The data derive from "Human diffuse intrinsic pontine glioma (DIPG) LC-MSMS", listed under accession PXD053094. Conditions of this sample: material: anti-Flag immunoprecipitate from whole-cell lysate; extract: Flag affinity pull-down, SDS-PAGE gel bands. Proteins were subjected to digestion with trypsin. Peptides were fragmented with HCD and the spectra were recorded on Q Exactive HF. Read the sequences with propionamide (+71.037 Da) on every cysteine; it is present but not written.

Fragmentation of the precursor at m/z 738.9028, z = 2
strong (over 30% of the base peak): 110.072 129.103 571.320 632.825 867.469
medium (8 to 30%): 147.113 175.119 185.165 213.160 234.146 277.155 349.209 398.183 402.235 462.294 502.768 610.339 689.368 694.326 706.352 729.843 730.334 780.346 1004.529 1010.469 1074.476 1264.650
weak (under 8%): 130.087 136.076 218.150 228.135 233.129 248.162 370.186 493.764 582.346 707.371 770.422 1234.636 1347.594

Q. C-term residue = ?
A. Residue: lysine (K).

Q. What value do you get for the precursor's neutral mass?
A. Subtract 1.00728 from the m/z and multiply the result by 2: 1475.791 Da.

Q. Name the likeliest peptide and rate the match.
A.
#1 VLPYHPAQPGQAAK (confident)

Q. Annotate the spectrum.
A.
y1: 147.113
y2: 218.150
y6: 571.320
y8: 770.422
y9: 867.469
y10: 1004.529
y10++: 502.768
y12: 1264.650
y12++: 632.825
y13++: 689.368
b2: 213.160
b5: 610.339
y1-H2O: 129.103
y1-NH3: 130.087
a2: 185.165
internal-PYH: 398.183
imm. H: 110.072
imm. Y: 136.076

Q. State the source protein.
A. Chondroitin sulfate synthase 2 (CHPF, Q8IZ52), residues 88 to 101.

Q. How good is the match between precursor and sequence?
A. The mass error is +1.7 ppm, as the calculated m/z is 738.9015.